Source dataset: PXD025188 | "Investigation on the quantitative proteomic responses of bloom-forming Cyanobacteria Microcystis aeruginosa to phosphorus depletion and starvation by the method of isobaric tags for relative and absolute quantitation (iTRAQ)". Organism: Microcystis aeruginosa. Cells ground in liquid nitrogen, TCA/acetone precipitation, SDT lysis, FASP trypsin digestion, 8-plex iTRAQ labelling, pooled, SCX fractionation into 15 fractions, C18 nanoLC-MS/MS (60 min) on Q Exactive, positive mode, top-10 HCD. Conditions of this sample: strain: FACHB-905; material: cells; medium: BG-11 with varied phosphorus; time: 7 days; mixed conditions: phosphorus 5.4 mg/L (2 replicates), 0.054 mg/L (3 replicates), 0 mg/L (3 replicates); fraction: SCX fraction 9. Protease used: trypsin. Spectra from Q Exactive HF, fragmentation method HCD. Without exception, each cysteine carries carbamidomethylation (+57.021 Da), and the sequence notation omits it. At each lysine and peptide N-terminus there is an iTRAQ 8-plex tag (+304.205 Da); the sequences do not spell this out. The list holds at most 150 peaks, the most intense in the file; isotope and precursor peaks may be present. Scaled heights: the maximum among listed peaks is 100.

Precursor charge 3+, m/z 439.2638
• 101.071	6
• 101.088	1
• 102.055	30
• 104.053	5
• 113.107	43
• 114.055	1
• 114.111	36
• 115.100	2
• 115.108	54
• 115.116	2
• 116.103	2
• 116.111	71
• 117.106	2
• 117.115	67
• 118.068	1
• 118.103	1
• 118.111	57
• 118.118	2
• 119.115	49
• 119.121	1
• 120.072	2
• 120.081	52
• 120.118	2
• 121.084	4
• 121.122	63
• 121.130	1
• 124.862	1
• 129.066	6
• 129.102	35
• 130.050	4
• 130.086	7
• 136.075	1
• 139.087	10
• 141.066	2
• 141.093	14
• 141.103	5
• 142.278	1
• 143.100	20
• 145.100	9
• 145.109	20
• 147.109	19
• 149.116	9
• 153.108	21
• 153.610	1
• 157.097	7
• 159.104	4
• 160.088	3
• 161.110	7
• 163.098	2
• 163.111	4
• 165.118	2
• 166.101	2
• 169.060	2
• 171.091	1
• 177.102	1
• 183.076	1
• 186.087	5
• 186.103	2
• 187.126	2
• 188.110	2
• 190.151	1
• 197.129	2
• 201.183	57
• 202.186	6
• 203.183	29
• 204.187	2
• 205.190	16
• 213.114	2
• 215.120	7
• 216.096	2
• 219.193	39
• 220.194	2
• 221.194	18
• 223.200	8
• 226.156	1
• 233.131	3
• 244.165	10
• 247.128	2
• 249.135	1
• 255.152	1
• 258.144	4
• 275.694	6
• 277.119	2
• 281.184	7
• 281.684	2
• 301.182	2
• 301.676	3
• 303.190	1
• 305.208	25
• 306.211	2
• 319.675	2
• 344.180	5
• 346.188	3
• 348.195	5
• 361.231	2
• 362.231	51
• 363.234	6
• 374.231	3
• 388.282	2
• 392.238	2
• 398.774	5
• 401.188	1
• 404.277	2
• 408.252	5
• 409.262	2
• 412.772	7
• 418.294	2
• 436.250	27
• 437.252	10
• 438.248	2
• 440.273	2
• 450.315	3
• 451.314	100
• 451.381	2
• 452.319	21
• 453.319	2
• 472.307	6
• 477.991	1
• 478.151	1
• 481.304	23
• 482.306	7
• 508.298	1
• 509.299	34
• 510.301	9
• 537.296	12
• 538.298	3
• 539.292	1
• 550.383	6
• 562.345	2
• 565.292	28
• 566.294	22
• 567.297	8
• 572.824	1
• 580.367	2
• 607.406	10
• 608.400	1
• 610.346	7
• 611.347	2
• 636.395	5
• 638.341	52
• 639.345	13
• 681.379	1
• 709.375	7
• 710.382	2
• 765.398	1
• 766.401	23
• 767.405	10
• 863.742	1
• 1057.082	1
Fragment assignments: 451.314: y1, 550.383: y2, 275.694: y2++, 607.406: y3, 362.231: b1, 509.299: b2, 638.341: b3, 709.375: b4, 766.401: b5, 481.304: a2, 610.346: a3, 681.379: a4, 305.208: cleaved tag, 113.107: reporter ion, 114.111: reporter ion, 115.108: reporter ion, 115.116: reporter ion, 116.103: reporter ion, 116.111: reporter ion, 117.106: reporter ion, 117.115: reporter ion, 118.103: reporter ion, 118.111: reporter ion, 118.118: reporter ion, 119.115: reporter ion, 119.121: reporter ion, 120.118: reporter ion, 121.122: reporter ion, 306.211: cleaved tag 13C, 363.234: b1 13C, 452.319: y1 13C, 453.319: y1 13C2, 482.306: a2 13C, 510.301: b2 13C, 611.347: a3 13C, 639.345: b3 13C, 710.382: b4 13C, 767.405: b5 13C
Candidate: GFQ[+0.9840]AGVK
Reliability: 99%
Theoretical neutral mass: 1314.7757 Da
Share of listed intensity explained: 53%
Source protein: Ribulose bisphosphate carboxylase large chain (cbbL, B0JVL8)
Location: 8-14
Observed mass: 1314.770 Da
Stretches of unproven order: none